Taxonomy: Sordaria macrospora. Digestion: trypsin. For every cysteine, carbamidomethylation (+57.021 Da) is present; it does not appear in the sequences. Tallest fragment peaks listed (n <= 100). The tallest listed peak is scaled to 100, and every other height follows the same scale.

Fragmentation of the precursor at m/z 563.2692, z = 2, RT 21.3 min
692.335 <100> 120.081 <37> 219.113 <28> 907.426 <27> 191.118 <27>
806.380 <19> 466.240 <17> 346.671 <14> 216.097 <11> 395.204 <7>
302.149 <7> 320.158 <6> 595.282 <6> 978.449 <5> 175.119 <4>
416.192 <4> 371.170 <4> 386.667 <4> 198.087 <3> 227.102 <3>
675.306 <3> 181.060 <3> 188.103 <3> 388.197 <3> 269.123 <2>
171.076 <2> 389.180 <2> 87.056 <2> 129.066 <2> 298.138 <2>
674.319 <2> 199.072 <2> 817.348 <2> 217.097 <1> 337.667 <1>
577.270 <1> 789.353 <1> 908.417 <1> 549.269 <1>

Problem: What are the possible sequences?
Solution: FATNPEAGYR [0.99]

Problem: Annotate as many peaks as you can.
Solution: 87.056 [imm N] | 120.081 [imm F] | 129.066 [int AG] | 175.119 [y1] | 188.103 [int TN-CO] | 191.118 [a2] | 198.087 [int TN-H2O] | 216.097 [int TN] | 219.113 [b2] | 227.102 [int PE] | 298.138 [int PEA] | 302.149 [b3-H2O] | 320.158 [b3] | 337.667 [y6-H2O^2] | 346.671 [y6^2] | 395.204 [y3] | 416.192 [b4-H2O] | 466.240 [y4] | 577.270 [y5-H2O] | 595.282 [y5] | 674.319 [y6-H2O] | 675.306 [y6-NH3] | 692.335 [y6] | 789.353 [y7-NH3] | 806.380 [y7] | 907.426 [y8]

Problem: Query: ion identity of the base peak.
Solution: m/z 692.335, ion y6, the last 6 residues (PEAGYR), charge 1+.

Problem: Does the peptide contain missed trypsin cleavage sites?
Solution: Zero.

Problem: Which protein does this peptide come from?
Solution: Importin N-terminal domain-containing protein (SMACR_03371, A0A8S8ZXC8), residues 351 to 360.